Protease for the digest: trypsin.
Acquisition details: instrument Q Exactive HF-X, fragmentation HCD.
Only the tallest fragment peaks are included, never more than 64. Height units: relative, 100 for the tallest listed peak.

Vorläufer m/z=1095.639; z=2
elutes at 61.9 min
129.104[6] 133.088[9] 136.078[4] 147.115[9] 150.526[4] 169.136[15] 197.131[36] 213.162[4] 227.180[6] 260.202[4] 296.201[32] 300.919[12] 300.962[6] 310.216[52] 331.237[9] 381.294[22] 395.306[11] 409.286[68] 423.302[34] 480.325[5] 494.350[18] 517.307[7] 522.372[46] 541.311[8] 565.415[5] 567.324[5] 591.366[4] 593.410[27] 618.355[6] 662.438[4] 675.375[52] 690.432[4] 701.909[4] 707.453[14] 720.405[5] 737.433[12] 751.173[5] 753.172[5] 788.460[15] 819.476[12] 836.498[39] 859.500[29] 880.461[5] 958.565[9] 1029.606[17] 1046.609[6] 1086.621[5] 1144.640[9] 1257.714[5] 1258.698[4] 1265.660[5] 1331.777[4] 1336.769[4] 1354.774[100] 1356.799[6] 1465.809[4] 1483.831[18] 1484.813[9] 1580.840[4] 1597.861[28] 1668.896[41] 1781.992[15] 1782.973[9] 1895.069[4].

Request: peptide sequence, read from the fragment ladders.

Converting the precursor at m/z 1095.639 (2+) to neutral mass gives 2189.263 Da.

y series, C-terminal residue first, counted from water plus a proton (19.018):
y1 147.115: +128.097 = K
y2 260.202: +113.087 = L/I
y3 331.237: +71.035 = A
y 517.307: +186.070 = tentatively W, or A + D, or E + G, order unknown
y 618.355: +101.048 = T
y 675.375: +57.020 = G
y 788.460: +113.085 = L/I
y 859.500: +71.040 = A
y 958.565: +99.065 = V
y 1029.606: +71.041 = A
y 1144.640: +115.034 = D
y 1257.714: +113.074 = L/I
y 1354.774: +97.060 = P
y 1483.831: +129.057 = E
y 1597.861: +114.030 = N
y 1668.896: +71.035 = A
y 1781.992: +113.096 = L/I
y 1895.069: +113.077 = L/I
Gap between the last y ion and the whole peptide (MH+): 295.20 = a stretch that the mass alone does not identify

Here is the b series, read from the N-terminus and starting from a proton (1.007):
b2 197.131: +196.124 = tentatively P + V, order unknown
b3 296.201: +99.070 = V
b4 409.286: +113.085 = L/I
b5 522.372: +113.086 = L/I
b6 593.410: +71.038 = A
b7 707.453: +114.043 = N
b8 836.498: +129.045 = E
b 1331.777: +495.279 = a stretch that the mass alone does not identify

These singly charged ions give only part of the sequence: [196.124]VLLANEPLDAVALGT[186.070]ALK. Each L may be isoleucine.

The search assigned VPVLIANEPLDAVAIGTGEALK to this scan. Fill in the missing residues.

196.124 = VP (calculated 196.121)
186.070 = GE (calculated 186.064)
Calculated mass 2189.231 Da; observed 2189.263 Da.

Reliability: 0.99
Peak labels: y1 (147.115); y2 (260.202); y3 (331.237); y5 (517.307); y6 (618.355); y7 (675.375); y8 (788.460); y9 (859.500); y10 (958.565); y11 (1029.606); y12 (1144.640); y13 (1257.714); y14 (1354.774); y15 (1483.831); y16 (1597.861); y17 (1668.896); y18 (1781.992); y19 (1895.069); b2 (197.131); b3 (296.201); b4 (409.286); b5 (522.372); b6 (593.410); b7 (707.453); b8 (836.498); b13 (1331.777); y1-18 (129.104); y14-18 (1336.769); y15-18 (1465.809); y16-17 (1580.840); b7-17 (690.432); b8-17 (819.476); a2 (169.136); a4 (381.294); a6 (565.415); p-18^2 (1086.621); int. VL (213.162); int. LI (227.180); int. PVL (310.216); int. PVLI (423.302); int. PLDAVA (567.324)